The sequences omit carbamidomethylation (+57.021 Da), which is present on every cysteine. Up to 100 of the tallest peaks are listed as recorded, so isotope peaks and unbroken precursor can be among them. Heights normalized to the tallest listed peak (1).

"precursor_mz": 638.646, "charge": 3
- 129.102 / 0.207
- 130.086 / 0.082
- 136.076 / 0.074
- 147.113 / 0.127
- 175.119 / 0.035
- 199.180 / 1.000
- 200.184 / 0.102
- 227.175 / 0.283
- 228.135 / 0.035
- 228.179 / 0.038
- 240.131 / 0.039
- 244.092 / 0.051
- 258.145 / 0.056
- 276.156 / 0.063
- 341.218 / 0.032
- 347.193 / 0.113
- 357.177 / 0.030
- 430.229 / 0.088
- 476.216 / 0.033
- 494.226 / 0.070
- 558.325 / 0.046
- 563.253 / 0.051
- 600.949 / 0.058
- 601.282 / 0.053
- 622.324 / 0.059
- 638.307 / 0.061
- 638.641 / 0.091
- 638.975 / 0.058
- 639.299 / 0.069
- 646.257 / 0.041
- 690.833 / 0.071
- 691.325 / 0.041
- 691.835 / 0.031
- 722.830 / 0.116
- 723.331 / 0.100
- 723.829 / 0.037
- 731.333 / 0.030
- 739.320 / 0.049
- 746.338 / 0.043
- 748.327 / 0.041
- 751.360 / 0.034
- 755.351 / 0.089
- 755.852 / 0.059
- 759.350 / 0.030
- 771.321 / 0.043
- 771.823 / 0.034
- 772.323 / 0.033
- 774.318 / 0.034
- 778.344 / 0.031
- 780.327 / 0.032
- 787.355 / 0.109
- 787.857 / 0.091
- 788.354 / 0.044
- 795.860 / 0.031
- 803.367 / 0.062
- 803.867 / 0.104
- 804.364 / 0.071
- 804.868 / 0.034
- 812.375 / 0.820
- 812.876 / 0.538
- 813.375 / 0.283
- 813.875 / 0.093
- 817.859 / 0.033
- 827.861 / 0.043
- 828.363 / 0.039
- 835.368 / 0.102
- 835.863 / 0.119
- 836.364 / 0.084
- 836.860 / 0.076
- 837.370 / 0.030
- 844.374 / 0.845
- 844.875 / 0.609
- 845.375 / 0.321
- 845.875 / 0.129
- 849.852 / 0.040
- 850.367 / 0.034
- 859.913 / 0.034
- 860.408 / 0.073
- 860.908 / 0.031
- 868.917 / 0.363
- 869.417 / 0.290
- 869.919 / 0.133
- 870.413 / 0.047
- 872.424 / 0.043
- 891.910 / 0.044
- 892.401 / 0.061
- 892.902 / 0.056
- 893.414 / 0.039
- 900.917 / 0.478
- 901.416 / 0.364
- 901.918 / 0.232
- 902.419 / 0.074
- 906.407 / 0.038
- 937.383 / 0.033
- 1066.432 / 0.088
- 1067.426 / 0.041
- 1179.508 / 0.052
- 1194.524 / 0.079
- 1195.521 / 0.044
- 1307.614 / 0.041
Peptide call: ILNEMRDQYEKM(+15.99)AEK
P(correct): 0.99
Chemical formula: C80H132N22O28S2
Calculated monoisotopic mass: 1912.9023 Da
Explained intensity: 84%
Measured neutral mass: 1912.916 Da
Assigned peaks: y1-H2O (129.102) | y1-NH3 (130.086) | imm Y (136.076) | y1 (147.113) | a2 (199.180) | a2 isotope (200.184) | b2 (227.175) | internal LN (228.135) | b2 isotope (228.179) | internal NE (244.092) | y2-H2O (258.145) | y2 (276.156) | b3 (341.218) | y3 (347.193) | internal LNE (357.177) | y4-CH4SO (430.229) | y4-H2O (476.216) | y4 (494.226) | y5-CH4SO (558.325) | y13^3+ (563.253) | y14^3+ (600.949) | y14^3+ isotope (601.282) | y5 (622.324) | precursor^3+ (638.641) | precursor^3+ isotope (638.975) | y11-CH4SO^2+ (690.833) | y11^2+ (722.830) | y11^2+ isotope (723.331) | y11^2+ 2nd isotope (723.829) | y6 (751.360) | y12-CH4SO^2+ (755.351) | y12-CH4SO^2+ isotope (755.852) | y12-H2O^2+ (778.344) | y12^2+ (787.355) | y12^2+ isotope (787.857) | y12^2+ 2nd isotope (788.354) | y13-CH4SO^2+ (812.375) | y13-CH4SO^2+ isotope (812.876) | y13-CH4SO^2+ 2nd isotope (813.375) | y13-CH4SO^2+ 3rd isotope (813.875) | y13-H2O^2+ (835.368) | y13-NH3^2+ (835.863) | y13-NH3^2+ isotope (836.364) | y13-NH3^2+ 2nd isotope (836.860) | y13^2+ (844.374) | y13^2+ isotope (844.875) | y13^2+ 2nd isotope (845.375) | y13^2+ 3rd isotope (845.875) | y14-CH4SO^2+ (868.917) | y14-CH4SO^2+ isotope (869.417) | y14-CH4SO^2+ 2nd isotope (869.919) | b7 (872.424) | y14-H2O^2+ (891.910) | y14-NH3^2+ (892.401) | y14-NH3^2+ isotope (892.902) | y14^2+ (900.917) | y14^2+ isotope (901.416) | y14^2+ 2nd isotope (901.918) | y14^2+ 3rd isotope (902.419)

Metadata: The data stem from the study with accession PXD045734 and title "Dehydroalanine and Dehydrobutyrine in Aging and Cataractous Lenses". The origin of the sample is Homo sapiens. Experimental condition: material: lens fiber cells; extract: urea-insoluble fraction; lens region: cortex. Protein digestion was performed with trypsin. The spectra come from Q Exactive, and fragmentation was by HCD.